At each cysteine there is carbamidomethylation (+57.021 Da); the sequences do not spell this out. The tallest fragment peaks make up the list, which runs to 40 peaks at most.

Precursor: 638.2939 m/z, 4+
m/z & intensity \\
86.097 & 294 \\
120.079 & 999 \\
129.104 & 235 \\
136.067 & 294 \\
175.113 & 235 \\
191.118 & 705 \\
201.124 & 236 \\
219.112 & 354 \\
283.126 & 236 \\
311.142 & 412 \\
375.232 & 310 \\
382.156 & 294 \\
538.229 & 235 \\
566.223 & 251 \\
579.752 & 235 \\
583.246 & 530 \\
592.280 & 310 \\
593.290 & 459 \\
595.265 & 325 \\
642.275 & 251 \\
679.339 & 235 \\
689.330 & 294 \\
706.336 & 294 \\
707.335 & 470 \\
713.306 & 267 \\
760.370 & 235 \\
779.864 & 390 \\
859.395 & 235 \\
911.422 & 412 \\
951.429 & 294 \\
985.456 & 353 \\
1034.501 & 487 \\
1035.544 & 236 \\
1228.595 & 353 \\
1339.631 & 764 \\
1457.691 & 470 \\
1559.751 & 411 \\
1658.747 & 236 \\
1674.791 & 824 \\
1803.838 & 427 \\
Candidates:
1. AFSNYFFDTTQGHSQINGCTVR (confidence 0.90)
Modifications: only the fixed ones; Calculated mass: 2549.1394 Da; Precursor error: +2.8 ppm; Intensity explained: 50%; Cleavages seen: 9 of 21; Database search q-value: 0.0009; Taxon: Escherichia coli; Residues whose order the peaks leave open: A1-F2, S3-Y5, F6-D8, T10-Q11, G12-H13, S14-I16, G18-C19, T20-R22
Fragment assignments: {"375.23": "y3+", "592.28": "y5+", "706.34": "y6+", "1034.50": "y9+", "1228.60": "y11+", "1457.69": "y13+", "779.86": "y14++", "219.11": "b2+", "583.25": "b5+", "1339.63": "y12-NH3+", "1803.84": "y16-NH3+", "566.22": "b5-NH3+", "713.31": "b6-NH3+", "191.12": "a2+", "201.12": "int TV", "86.10": "Imm-L/I", "120.08": "Imm-F"}

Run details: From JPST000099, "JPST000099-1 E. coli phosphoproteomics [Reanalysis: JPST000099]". In terms of species, the sample is from Escherichia coli. Sample details: extract: phosphopeptide enrichment. The digestion used trypsin. The instrument was TripleTOF 5600.